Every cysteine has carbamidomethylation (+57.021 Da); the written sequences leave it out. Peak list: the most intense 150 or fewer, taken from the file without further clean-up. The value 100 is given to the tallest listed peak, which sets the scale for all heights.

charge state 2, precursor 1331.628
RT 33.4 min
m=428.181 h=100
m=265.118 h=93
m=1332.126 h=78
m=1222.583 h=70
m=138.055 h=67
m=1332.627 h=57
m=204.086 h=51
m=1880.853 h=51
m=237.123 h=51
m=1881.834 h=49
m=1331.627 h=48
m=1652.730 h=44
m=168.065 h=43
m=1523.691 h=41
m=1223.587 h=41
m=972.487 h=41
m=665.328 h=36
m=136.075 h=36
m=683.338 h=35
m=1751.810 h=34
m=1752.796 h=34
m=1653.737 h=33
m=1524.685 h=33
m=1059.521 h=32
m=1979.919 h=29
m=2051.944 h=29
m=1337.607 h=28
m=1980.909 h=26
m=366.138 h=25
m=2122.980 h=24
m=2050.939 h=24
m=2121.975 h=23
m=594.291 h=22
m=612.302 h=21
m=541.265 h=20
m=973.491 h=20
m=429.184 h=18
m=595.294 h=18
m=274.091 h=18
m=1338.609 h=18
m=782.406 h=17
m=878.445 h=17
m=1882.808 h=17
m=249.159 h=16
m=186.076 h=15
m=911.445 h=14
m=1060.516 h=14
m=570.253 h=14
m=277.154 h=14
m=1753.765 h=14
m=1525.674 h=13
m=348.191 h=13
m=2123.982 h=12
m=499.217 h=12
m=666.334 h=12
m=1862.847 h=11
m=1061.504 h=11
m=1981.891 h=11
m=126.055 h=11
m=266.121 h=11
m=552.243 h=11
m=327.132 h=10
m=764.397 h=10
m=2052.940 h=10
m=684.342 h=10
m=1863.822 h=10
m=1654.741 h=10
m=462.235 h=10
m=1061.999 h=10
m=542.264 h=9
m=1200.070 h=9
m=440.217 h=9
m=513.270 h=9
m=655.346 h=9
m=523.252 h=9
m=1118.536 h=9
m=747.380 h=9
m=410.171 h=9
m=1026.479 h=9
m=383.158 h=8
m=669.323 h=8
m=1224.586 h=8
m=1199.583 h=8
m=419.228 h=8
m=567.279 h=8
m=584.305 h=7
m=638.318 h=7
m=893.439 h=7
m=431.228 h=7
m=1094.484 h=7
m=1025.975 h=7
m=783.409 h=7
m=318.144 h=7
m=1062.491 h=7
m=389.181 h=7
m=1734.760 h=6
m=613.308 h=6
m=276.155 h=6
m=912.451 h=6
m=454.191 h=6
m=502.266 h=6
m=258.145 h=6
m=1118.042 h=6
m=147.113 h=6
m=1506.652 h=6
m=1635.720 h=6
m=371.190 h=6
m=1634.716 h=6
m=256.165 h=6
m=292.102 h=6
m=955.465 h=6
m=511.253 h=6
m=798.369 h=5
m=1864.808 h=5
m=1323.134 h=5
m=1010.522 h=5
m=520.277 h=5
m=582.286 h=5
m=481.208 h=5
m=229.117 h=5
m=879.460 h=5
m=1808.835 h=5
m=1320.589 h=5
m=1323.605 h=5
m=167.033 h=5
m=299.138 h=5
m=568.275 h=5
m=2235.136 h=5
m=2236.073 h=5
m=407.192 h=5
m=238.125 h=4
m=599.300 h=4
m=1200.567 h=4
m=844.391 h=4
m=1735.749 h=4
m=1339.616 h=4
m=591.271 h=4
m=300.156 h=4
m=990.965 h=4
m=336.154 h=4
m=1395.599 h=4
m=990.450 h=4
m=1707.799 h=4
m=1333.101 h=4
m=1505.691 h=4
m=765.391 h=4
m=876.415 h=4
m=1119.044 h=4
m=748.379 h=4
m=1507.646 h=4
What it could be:
* TYYIAAVEVEWDYSPQREWEK (99%)
Mods: none
Calculated monoisotopic mass: 2661.2387 Da
Cleavages seen: 18 of 20
Species: Homo sapiens
Order not shown by the fragments: T1-Y2, P15-Q16
Assignments: 136.075 (Imm-Y); 147.113 (y(1)); 229.117 (internal VE); 237.123 (a(2)); 238.125 (a(2) isotope); 249.159 (internal YI-CO); 256.165 (internal IAA); 258.145 (y(2)-H2O); 265.118 (b(2)); 266.121 (b(2) isotope); 276.155 (y(2)); 277.154 (internal YI); 299.138 (internal YY-CO); 300.156 (internal AVE); 327.132 (internal YY); 348.191 (internal YIA); 371.190 (internal AAVE); 410.171 (b(3)-H2O); 419.228 (internal YIAA); 428.181 (b(3)); 429.184 (b(3) isotope); 440.217 (internal YYI); 462.235 (y(3)); 511.253 (internal YYIA); 513.270 (a(4)); 523.252 (b(4)-H2O); 541.265 (b(4)); 542.264 (b(4) isotope); 584.305 (a(5)); 591.271 (y(4)); 594.291 (b(5)-H2O); 612.302 (b(5)); 613.308 (b(5) isotope); 655.346 (a(6)); 665.328 (b(6)-H2O); 666.334 (b(6)-H2O isotope); 683.338 (b(6)); 684.342 (b(6) isotope); 747.380 (y(5)); 748.379 (y(5) isotope); 764.397 (b(7)-H2O); 782.406 (b(7)); 783.409 (b(7) isotope); 876.415 (y(13)++); 893.439 (b(8)-H2O); 911.445 (b(8)); 912.451 (b(8) isotope); 955.465 (y(7)-NH3); 972.487 (y(7)); 973.491 (y(7) isotope); 990.450 (y(15)++); 1010.522 (b(9)); 1025.975 (y(16)++); 1026.479 (y(16)++ isotope); 1059.521 (y(8)); 1060.516 (y(8) isotope); 1061.504 (y(17)++); 1061.999 (y(17)++ isotope); 1118.042 (y(18)++); 1118.536 (y(18)++ isotope); 1119.044 (y(18)++ 2nd isotope); 1199.583 (y(19)++); 1222.583 (y(9)); 1223.587 (y(9) isotope); 1224.586 (y(9) 2nd isotope); 1320.589 (y(10)-NH3); 1331.627 (precursor++); 1332.126 (precursor++ isotope); 1332.627 (precursor++ 2nd isotope); 1337.607 (y(10)); 1338.609 (y(10) isotope); 1339.616 (y(10) 2nd isotope); 1505.691 (y(11)-H2O); 1506.652 (y(11)-NH3); 1507.646 (y(11)-NH3 isotope); 1523.691 (y(11)); 1524.685 (y(11) isotope); 1634.716 (y(12)-H2O); 1635.720 (y(12)-H2O isotope); 1652.730 (y(12)); 1653.737 (y(12) isotope); 1654.741 (y(12) 2nd isotope); 1734.760 (y(13)-NH3); 1735.749 (y(13)-NH3 isotope); 1751.810 (y(13)); 1862.847 (y(14)-H2O); 1863.822 (y(14)-NH3); 1880.853 (y(14)); 1979.919 (y(15)); 1980.909 (y(15) isotope); 2050.939 (y(16)); 2051.944 (y(16) isotope); 2052.940 (y(16) 2nd isotope); 2121.975 (y(17)); 2122.980 (y(17) isotope); 2123.982 (y(17) 2nd isotope)

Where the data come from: The origin of the sample is Homo sapiens. Recorded for this sample: material: serum; clinical group: HLA-conferred type 1 diabetes risk; time: time of delivery. The digestion used trypsin. These are HCD spectra acquired on Q Exactive HF.